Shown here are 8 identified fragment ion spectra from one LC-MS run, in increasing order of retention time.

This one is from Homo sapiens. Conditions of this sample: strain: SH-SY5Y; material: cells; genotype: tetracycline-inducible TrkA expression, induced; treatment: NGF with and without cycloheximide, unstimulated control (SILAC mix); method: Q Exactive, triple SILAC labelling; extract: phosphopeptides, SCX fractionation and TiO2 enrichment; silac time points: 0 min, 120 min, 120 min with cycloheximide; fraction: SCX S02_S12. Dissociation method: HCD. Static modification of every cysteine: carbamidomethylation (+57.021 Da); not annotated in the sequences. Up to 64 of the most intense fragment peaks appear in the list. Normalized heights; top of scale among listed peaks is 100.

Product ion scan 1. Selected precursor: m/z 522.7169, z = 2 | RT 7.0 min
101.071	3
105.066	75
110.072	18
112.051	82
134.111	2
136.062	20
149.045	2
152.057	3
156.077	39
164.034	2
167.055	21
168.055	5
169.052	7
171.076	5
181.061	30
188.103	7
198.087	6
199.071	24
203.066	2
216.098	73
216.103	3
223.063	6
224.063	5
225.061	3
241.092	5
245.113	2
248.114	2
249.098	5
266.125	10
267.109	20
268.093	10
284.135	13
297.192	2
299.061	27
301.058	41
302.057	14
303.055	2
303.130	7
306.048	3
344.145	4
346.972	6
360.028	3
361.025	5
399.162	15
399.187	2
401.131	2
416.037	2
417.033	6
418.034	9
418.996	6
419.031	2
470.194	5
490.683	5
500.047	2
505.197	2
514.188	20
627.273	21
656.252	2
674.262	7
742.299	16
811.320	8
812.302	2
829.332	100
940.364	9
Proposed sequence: SQSDLDDQH
Estimated confidence: very strong
Mass error: +3.5 ppm | Cleavages seen: 7 of 8 | Source protein: ARF GTPase-activating protein GIT1 (GIT1, Q9Y2X7) | Species: Homo sapiens
Peaks accounted for:
y1 156.077
y2 284.135
y3 399.162
y4 514.188
y5 627.273
y6 742.299
y7 829.332
b2 216.098
b3 303.130
y2-H2O 266.125
y2-NH3 267.109
y7-H2O 811.320
y7-NH3 812.302
y8-NH3 940.364
y8-H2O^2 470.194
b2-H2O 198.087
b2-NH3 199.071
b4-NH3 401.131
a2 188.103
int SD 203.066
int DLD 344.145
immonium Q 101.071
immonium H 110.072

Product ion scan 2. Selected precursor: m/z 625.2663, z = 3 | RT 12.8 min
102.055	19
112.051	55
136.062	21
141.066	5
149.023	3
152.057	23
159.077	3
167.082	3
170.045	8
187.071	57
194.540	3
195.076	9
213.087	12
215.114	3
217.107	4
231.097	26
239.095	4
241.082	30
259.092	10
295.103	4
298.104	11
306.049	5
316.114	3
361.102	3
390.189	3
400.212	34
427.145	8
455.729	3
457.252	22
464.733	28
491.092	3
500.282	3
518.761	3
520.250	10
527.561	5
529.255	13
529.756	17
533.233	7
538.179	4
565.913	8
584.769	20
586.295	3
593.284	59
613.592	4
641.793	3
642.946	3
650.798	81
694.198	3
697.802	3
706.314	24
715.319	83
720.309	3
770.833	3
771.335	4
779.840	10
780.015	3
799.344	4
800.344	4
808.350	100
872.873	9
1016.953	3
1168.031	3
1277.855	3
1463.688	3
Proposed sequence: EEGEEDQEEGREPGAGR
Estimated confidence: very strong
Mass error: +2.6 ppm | Cleavages seen: 11 of 16 | Source protein: Nestin (NES, P48681) | Species: Homo sapiens
Peaks accounted for:
y5 457.252
y6 586.295
y8^2 400.212
y9^2 464.733
y10^2 529.255
y11^2 593.284
y12^2 650.798
y13^2 715.319
y14^2 779.840
y15^2 808.350
y16^2 872.873
b2 259.092
b3 316.114
y2-NH3 215.114
y9-H2O^2 455.729
y10-H2O^2 520.250
y11-NH3^2 584.769
y12-H2O^2 641.793
y13-H2O^2 706.314
y14-H2O^2 770.833
y15-H2O^2 799.344
b2-H2O 241.082
b3-H2O 298.104
b4-H2O 427.145
a1 102.055
a2 231.097
int EG-CO 159.077
int EG 187.071
y10^2 M+1 529.756
y14-H2O^2 M+1 771.335

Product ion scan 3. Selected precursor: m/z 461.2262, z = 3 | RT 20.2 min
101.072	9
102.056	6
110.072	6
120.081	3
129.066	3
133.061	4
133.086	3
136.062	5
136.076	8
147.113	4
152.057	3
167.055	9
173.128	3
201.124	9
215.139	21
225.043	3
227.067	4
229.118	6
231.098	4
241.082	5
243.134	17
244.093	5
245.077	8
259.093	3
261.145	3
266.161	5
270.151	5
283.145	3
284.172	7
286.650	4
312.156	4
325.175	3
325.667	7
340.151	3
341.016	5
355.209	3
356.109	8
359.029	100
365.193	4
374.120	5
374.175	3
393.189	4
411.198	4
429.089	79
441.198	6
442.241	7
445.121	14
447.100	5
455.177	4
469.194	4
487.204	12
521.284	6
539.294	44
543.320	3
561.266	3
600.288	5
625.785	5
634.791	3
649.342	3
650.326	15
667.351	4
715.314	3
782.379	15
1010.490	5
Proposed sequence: IEEDIDQPSAHK
Estimated confidence: very strong
Mass error: +3.4 ppm | Cleavages seen: 11 of 11 | Source protein: Cleavage and polyadenylation specificity factor subunit 2 (CPSF2, Q9P2I0) | Species: Homo sapiens
Peaks accounted for:
y1 147.113
y2 284.172
y3 355.209
y4 442.241
y5 539.294
y5^2 270.151
y6 667.351
y7 782.379
y9 1010.490
y11^2 634.791
b2 243.134
b4 487.204
b5 600.288
b6 715.314
y2-H2O 266.161
y5-H2O 521.284
y5-H2O^2 261.145
y6-H2O 649.342
y6-NH3 650.326
y6-H2O^2 325.175
y6-NH3^2 325.667
y10-H2O^2 561.266
y11-H2O^2 625.785
b4-H2O 469.194
a2 215.139
int EED-H2O 356.109
int EED 374.120
int PSAH 393.189
immonium Q 101.072
immonium E 102.056
immonium H 110.072

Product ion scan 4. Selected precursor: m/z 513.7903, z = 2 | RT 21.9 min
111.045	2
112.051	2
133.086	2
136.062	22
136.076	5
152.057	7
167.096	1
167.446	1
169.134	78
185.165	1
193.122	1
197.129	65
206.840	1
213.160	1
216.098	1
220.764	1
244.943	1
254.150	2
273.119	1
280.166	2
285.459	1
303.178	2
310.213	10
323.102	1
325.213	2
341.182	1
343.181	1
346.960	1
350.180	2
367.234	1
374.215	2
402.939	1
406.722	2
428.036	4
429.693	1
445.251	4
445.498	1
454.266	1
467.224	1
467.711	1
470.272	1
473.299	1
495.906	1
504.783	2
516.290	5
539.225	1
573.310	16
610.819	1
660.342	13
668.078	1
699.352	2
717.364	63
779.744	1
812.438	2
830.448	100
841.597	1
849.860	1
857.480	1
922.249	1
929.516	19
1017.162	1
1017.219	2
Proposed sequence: PVLGSGAAAAGR
Estimated confidence: very strong
Mass error: +4.1 ppm | Cleavages seen: 9 of 11 | Source protein: Lamina-associated polypeptide 2, isoform alpha (TMPO, P42166) | Species: Homo sapiens
Peaks accounted for:
y3 303.178
y4 374.215
y5 445.251
y6 516.290
y7 573.310
y8 660.342
y9 717.364
y10 830.448
y11 929.516
b2 197.129
b3 310.213
b4 367.234
b5 454.266
y9-H2O 699.352
y9-H2O^2 350.180
y10-H2O 812.438
y10-H2O^2 406.722
a2 169.134
precursor-H2O^2 504.783
int VL-CO 185.165
int VL 213.160
int SGA 216.098
int GSGA 273.119

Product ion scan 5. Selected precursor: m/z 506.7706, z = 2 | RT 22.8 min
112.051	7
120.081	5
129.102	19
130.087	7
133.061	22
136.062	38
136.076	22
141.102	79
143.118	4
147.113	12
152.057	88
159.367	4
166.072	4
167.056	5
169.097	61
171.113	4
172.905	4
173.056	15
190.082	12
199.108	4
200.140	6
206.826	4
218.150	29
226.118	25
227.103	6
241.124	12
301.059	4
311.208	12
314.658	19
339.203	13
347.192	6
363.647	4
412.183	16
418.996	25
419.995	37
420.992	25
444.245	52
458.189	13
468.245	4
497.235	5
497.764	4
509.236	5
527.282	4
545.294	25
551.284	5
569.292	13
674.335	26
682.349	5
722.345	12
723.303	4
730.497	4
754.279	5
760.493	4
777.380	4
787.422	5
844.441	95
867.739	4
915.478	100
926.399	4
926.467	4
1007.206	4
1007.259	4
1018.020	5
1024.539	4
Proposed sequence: PAGLETPEAK
Estimated confidence: very strong
Mass error: +2.9 ppm | Cleavages seen: 9 of 9 | Source protein: Bifunctional glutamate/proline--tRNA ligase (EPRS1, P07814) | Species: Homo sapiens
Peaks accounted for:
y1 147.113
y2 218.150
y3 347.192
y4 444.245
y5 545.294
y6 674.335
y7 787.422
y8 844.441
y9 915.478
b2 169.097
b3 226.118
b4 339.203
b5 468.245
b6 569.292
y1-H2O 129.102
y1-NH3 130.087
y2-H2O 200.140
y5-H2O 527.282
b6-H2O 551.284
b8-H2O 777.380
a2 141.102
a4 311.208
precursor-H2O^2 497.764
int GL-CO 143.118
int GL 171.113
int TP 199.108
int PE 227.103

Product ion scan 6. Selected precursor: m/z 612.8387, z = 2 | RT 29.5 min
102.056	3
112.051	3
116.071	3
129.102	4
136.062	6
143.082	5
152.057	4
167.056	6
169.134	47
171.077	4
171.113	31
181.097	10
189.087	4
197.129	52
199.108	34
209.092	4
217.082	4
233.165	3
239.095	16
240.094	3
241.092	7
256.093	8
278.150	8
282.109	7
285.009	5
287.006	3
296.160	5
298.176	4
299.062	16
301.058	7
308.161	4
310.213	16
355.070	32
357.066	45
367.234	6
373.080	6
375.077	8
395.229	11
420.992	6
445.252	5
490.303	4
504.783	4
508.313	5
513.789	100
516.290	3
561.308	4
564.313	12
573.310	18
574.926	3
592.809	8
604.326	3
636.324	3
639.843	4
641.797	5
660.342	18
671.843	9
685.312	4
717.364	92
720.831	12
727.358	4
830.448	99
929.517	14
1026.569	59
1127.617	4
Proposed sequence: PTPVLGSGAAAAGR
Estimated confidence: very strong
Mass error: +0.5 ppm | Cleavages seen: 9 of 13 | Source protein: Lamina-associated polypeptide 2, isoform alpha (TMPO, P42166) | Species: Homo sapiens
Peaks accounted for:
y5 445.252
y6 516.290
y7 573.310
y8 660.342
y9 717.364
y10 830.448
y11 929.517
y12 1026.569
y12^2 513.789
y13 1127.617
y13^2 564.313
b2 199.108
b3 296.160
b4 395.229
b5 508.313
y12-H2O^2 504.783
b2-H2O 181.097
b3-H2O 278.150
b5-H2O 490.303
a2 171.113
a4 367.234
precursor-NH3^2 604.326
int AA 143.082
int PV-CO 169.134
int PV 197.129
int TPV 298.176
int PVL 310.213

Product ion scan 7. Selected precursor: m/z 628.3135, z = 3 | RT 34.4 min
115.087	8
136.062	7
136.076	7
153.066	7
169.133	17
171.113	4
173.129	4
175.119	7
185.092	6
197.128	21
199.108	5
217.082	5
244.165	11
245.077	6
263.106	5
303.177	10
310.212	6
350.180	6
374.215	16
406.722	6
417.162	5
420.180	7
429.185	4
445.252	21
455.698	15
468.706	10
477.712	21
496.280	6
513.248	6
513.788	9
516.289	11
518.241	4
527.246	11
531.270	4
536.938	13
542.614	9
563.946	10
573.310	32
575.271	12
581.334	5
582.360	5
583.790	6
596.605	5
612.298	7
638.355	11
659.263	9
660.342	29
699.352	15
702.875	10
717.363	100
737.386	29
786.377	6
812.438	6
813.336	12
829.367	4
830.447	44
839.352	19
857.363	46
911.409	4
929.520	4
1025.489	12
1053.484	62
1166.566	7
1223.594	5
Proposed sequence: DEEREPTPVLGSGAAAAGR
Estimated confidence: very strong
Mass error: +0.3 ppm | Cleavages seen: 13 of 18 | Source protein: Lamina-associated polypeptide 2, isoform alpha (TMPO, P42166) | Species: Homo sapiens
Peaks accounted for:
y1 175.119
y3 303.177
y4 374.215
y5 445.252
y6 516.289
y7 573.310
y8 660.342
y9 717.363
y10 830.447
y11 929.520
y12^2 513.788
b2 245.077
b5 659.263
b7 857.363
b7^2 429.185
b8^2 477.712
b9 1053.484
b9^2 527.246
b10 1166.566
b10^2 583.790
b11 1223.594
b11^2 612.298
y9-H2O 699.352
y9-H2O^2 350.180
y10-H2O 812.438
y10-H2O^2 406.722
b7-H2O 839.352
b7-H2O^2 420.180
b8-H2O^2 468.706
b9-H2O^2 518.241
b10-NH3^2 575.271
a2 217.082
a7 829.367
a9 1025.489
int PV-CO 169.133
int LG 171.113
int PV 197.128
int PT 199.108
int PVL 310.212

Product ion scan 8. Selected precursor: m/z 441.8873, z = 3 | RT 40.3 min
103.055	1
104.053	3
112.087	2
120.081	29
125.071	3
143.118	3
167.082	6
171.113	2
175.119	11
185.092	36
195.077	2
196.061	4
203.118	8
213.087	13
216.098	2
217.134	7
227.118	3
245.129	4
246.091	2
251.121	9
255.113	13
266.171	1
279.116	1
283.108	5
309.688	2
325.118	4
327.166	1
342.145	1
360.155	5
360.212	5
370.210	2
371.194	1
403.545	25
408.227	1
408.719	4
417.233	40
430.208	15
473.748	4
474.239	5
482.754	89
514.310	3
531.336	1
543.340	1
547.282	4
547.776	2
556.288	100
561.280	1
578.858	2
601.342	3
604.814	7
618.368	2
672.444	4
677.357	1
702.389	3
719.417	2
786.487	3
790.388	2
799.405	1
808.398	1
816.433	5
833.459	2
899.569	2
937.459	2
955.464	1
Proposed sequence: DPFMNTSSLRR
Estimated confidence: very strong
Mass error: -0.0 ppm | Cleavages seen: 8 of 10 | Source protein: Double-strand break repair protein MRE11 (MRE11, P49959) | Species: Homo sapiens
Peaks accounted for:
y1 175.119
y4 531.336
y4^2 266.171
y5 618.368
y5^2 309.688
y6 719.417
y6^2 360.212
y7 833.459
y7^2 417.233
y8^2 482.754
y9^2 556.288
y9^3 371.194
y10^2 604.814
y10^3 403.545
b2 213.087
b3 360.155
y4-NH3 514.310
y5-NH3 601.342
y6-NH3 702.389
y7-NH3 816.433
y7-H2O^2 408.227
y7-NH3^2 408.719
y8-H2O^2 473.748
y8-NH3^2 474.239
y9-H2O^2 547.282
y9-NH3^2 547.776
b2-H2O 195.077
b3-H2O 342.145
a2 185.092
int NT 216.098
int PF-CO 217.134
int PF 245.129
int MN 246.091
int FM-CO 251.121
int FM 279.116
immonium M 104.053
immonium R-NH3 112.087
immonium F 120.081